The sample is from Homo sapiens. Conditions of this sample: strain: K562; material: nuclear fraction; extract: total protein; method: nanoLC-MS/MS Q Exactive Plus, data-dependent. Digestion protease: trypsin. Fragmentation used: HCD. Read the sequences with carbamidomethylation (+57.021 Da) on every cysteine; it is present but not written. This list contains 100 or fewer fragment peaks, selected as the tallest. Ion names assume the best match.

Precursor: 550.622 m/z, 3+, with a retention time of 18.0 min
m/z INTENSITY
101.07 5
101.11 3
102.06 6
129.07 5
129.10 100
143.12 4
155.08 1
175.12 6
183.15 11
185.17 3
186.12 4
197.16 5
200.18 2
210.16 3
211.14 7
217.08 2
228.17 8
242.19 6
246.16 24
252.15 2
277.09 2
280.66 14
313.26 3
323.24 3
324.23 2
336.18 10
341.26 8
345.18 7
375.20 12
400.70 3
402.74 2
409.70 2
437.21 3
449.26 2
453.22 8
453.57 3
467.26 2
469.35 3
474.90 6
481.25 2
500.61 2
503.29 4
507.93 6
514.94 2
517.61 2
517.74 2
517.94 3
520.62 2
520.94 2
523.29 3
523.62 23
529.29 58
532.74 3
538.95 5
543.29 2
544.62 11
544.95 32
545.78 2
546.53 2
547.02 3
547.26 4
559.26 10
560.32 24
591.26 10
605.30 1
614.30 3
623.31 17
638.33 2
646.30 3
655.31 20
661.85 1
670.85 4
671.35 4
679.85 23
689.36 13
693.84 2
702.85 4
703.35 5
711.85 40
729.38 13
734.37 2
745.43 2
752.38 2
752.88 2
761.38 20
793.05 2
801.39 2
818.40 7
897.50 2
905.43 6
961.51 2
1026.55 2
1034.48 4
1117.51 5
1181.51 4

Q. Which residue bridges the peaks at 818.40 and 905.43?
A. The gap is 87.03, which matches serine (S), residue mass 87.03.

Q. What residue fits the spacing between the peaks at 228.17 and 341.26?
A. The step is 113.09; leucine or isoleucine (L/I) has residue mass 113.08 and matches it.

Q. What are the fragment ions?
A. 175.12 -> y1 +R, 246.16 -> y2 +A, 375.20 -> y3 +E, 503.29 -> y4 +K, 252.15 -> y4²⁺, 560.32 -> y5 +G, 280.66 -> y5²⁺, 689.36 -> y6 +E, 345.18 -> y6²⁺, 818.40 -> y7 +E, 409.70 -> y7²⁺, 905.43 -> y8 +S, 453.22 -> y8²⁺, 1034.48 -> y9 +E, 517.74 -> y9²⁺, 1181.51 -> y10 +M[Oxidation], 591.26 -> y10²⁺, 655.31 -> y11²⁺ +K, 437.21 -> y11³⁺, 711.85 -> y12²⁺ +I, 474.90 -> y12³⁺, 761.38 -> y13²⁺ +V, 507.93 -> y13³⁺, 228.17 -> b2 +KV, 341.26 -> b3 +I, 469.35 -> b4 +K, 745.43 -> b6 +M[Oxidation]E, 961.51 -> b8 +SE, 481.25 -> b8²⁺, 545.78 -> b9²⁺ +E, 638.33 -> b11²⁺ +GK, 702.85 -> b12²⁺ +E, 543.29 -> y5-NH3, 671.35 -> y6-H2O, 336.18 -> y6-H2O²⁺, 400.70 -> y7-H2O²⁺, 1117.51 -> y10-CH4SO, 559.26 -> y10-CH4SO²⁺, 623.31 -> y11-CH4SO²⁺, 646.30 -> y11-H2O²⁺, 679.85 -> y12-CH4SO²⁺, 729.38 -> y13-CH4SO²⁺, 752.38 -> y13-H2O²⁺, 210.16 -> b2-H2O, 211.14 -> b2-NH3, 323.24 -> b3-H2O, 324.23 -> b3-NH3, 897.50 -> b8-CH4SO, 1026.55 -> b9-CH4SO, 693.84 -> b12-H2O²⁺, 101.11 -> a1, 200.18 -> a2, 313.26 -> a3, 529.29 -> precursor-CH4SO³⁺, 544.62 -> precursor-H2O³⁺, 544.95 -> precursor-NH3³⁺, 186.12 -> GK internal, 217.08 -> ES internal, 242.19 -> IK internal, 277.09 -> M[Oxidation]E internal, 102.06 -> Imm-E, 703.35 -> b12²⁺ iso1, 752.88 -> y13-H2O²⁺ iso1

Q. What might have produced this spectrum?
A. KVIKM[Oxidation]ESEEGKEAR
Certainty: 0.99
Also possible: -